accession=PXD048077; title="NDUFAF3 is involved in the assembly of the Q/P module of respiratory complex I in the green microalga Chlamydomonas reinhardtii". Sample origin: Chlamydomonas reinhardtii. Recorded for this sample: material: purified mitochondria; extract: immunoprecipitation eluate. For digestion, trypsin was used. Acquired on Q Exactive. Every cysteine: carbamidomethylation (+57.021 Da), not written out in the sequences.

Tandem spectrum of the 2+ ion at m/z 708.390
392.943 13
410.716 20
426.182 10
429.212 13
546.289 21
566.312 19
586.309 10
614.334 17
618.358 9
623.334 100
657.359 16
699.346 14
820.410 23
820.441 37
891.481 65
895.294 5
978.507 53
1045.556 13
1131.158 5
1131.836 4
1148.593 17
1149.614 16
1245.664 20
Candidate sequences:
  AVPGLSAMADKLSR | 99%
Matched intensity: 69%
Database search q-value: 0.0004
Protein match: Uncharacterized protein (CHLRE_09g415550v5, A8J4Z4)
Protein's organism: Chlamydomonas reinhardtii
Observed mass: 1414.765 Da
Stretches of unproven order: A1-V2, M8-A9, D10-R14
Peaks accounted for:
392.943 13 ?
410.716 20 y7 2+
426.182 10 ?
429.212 13 ?
546.289 21 y10 2+
566.312 19 ?
586.309 10 ?
614.334 17 y12-H2O 2+
618.358 9 y5
623.334 100 y12 2+
657.359 16 ?
699.346 14 ?
820.410 23 ?
820.441 37 y7
891.481 65 y8
895.294 5 ?
978.507 53 y9
1045.556 13 ?
1131.158 5 ?
1131.836 4 ?
1148.593 17 y11
1149.614 16 ?
1245.664 20 y12